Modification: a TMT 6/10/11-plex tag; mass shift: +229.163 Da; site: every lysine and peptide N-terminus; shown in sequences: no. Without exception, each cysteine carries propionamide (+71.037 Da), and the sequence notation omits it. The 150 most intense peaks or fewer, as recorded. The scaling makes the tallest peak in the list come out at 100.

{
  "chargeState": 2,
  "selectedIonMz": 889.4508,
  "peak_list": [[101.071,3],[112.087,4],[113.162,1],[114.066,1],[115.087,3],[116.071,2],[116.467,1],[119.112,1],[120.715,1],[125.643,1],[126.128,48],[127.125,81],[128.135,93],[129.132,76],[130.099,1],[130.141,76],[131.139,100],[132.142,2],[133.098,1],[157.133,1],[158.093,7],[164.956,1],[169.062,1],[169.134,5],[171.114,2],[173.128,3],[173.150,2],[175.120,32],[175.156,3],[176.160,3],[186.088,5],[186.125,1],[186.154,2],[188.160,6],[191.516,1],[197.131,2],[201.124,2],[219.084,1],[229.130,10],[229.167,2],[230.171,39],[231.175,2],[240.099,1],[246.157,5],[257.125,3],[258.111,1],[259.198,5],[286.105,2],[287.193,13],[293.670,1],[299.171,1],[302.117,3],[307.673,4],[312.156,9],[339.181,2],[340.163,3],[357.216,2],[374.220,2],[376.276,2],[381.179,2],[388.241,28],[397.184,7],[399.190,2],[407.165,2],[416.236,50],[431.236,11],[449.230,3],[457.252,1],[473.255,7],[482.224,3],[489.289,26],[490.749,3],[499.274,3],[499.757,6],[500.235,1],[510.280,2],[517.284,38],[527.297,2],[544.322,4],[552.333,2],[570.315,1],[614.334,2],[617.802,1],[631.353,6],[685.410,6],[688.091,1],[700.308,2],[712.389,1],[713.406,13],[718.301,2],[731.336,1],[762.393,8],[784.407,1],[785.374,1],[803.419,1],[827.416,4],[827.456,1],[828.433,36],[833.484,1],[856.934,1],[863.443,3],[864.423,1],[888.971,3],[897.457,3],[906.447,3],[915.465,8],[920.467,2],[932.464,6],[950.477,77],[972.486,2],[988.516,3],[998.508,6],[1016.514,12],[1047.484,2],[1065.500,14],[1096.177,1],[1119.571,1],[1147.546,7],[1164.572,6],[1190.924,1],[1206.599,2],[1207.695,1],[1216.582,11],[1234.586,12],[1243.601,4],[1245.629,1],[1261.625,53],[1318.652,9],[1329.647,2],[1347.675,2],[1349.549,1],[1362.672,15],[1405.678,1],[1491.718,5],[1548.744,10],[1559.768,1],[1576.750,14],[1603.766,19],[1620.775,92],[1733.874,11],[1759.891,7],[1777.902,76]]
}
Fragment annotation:
  175.12 y1
  246.16 y2
  374.22 y3
  431.24 y4
  544.32 y5
  631.35 y6
  762.39 y7
  863.44 y8
  950.48 y9
  1065.50 y10
  1164.57 y11
  1261.63 y12
  1362.67 y13
  1491.72 y14
  287.19 b1
  416.24 b2
  517.28 b3
  614.33 b4
  713.41 b5
  828.43 b6
  915.47 b7
  1016.51 b8
  1147.55 b9
  1234.59 b10
  1347.68 b11
  158.09 y1-NH3
  229.13 y2-NH3
  527.30 y5-NH3
  932.46 y9-H2O
  1047.48 y10-H2O
  499.27 b3-H2O
  897.46 b7-H2O
  998.51 b8-H2O
  1216.58 b10-H2O
  259.20 a1
  388.24 a2
  489.29 a3
  685.41 a5
  988.52 a8
  1206.60 a10
  1777.90 prec
  169.13 int PV-CO
  171.11 int IG
  173.13 int SI-CO
  186.09 int GQ
  197.13 int PV
  201.12 int SI
  257.13 int GQA
  299.17 int IGQ
  312.16 int PVN[Deamidated]
  399.19 int PVN[Deamidated]S
  500.24 int PVN[Deamidated]ST
  101.07 Q immonium
  112.09 R-NH3 immonium
  230.17 tag ion
  126.13 tag reporter
  127.13 tag reporter
  128.14 tag reporter
  129.13 tag reporter
  130.14 tag reporter
  131.14 tag reporter
  132.14 tag reporter M+1
  231.18 tag ion M+1
Assignment: GETPVN[Deamidated]STMSIGQAR - 99%
Mods: deamidation on N6
Mass error: -0.5 ppm
Bond coverage: 14 of 14
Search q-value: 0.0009
Protein: Guanine nucleotide-binding protein G(I)/G(S)/G(O) subunit gamma-3 (Gng3, P63216)
Position in protein: 3-17
Taxon: Mus musculus
Neutral mass: 1776.887 Da

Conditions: The sample is from Mus musculus. Sample conditions: material: brain myelin; mixed conditions: wild type and FA2H knockout at 6, 13 and 17 months. Proteins were proteolysed with trypsin. Instrument for these spectra: LTQ Orbitrap Velos. Charge deconvolution was applied to those fragments whose charge was readable.